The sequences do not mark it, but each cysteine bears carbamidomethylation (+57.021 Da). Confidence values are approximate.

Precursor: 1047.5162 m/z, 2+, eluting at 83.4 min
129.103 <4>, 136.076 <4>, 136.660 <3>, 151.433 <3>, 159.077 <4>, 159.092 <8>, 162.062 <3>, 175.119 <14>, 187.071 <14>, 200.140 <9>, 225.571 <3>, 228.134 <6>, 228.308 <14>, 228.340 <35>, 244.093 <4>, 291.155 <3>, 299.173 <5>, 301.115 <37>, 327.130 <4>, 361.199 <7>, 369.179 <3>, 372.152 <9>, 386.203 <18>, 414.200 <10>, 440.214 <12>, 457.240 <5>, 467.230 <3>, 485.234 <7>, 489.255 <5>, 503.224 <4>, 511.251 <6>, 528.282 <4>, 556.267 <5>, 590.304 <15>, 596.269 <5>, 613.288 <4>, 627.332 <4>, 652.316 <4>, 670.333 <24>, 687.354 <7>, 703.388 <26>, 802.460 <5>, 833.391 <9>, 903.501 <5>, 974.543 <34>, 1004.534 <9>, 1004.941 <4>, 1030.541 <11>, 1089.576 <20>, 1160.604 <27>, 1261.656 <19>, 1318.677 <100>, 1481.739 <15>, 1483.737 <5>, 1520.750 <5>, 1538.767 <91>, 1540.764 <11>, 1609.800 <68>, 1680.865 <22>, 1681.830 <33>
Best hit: GENIAAGYGTADATVLTQWR
Match confidence: firm, 99%
Close rivals: none in contention
Chemical formula: C91H140N26O31
Calculated monoisotopic mass: 2093.0178 Da
Share of listed intensity explained: 72%
Bonds covered: 18 of 19
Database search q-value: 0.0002
Protein match: Uncharacterized protein, YkwD family (NCTC10529_02061, A0AAX2J747)
Measured neutral mass: 2093.018 Da
Order taken from the database: G1-E2
Annotated peaks: 1318.677 [y12+], 1538.767 [y14+], 1609.800 [y15+], 301.115 [b3+], 974.543 [y8+], 1160.604 [y10+], 703.388 [y5+], 1089.576 [y9+], 1261.656 [y11+], 386.203 [a4+], 590.304 [y4+], 1481.739 [y13+], 175.119 [y1+], 187.071 [b2+], 414.200 [b4+], 200.140 [internal-NI-CO], 833.391 [b9+], 159.092 [imm. W], 361.199 [y2+], 485.234 [b5+], 228.134 [internal-NI], 802.460 [y6+], 489.255 [y3+], 903.501 [y7+], 1520.750 [y14-H2O+], 457.240 [a5+], 556.267 [b6+], 596.269 [b7-NH3+], 299.173 [internal-NIA], 136.076 [imm. Y], 528.282 [a6+], 244.093 [internal-EN], 613.288 [b7+], 159.077 [a2+], 467.230 [b5-H2O+]

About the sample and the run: The sample was taken from Kingella kingae PYKK081. Pili sheared from plate-grown bacteria, ultracentrifuged and ammonium sulfate precipitated; PreOmics iST in-solution LysC/trypsin digestion; nano UPLC on Orbitrap Exploris 480, data-dependent acquisition; MaxQuant search. Sample details: strain: KK03; genotype: wild type; material: purified type IV pili; medium: chocolate agar. Digestion of the proteins employed trypsin. The mass spectrometer was Orbitrap Exploris 480.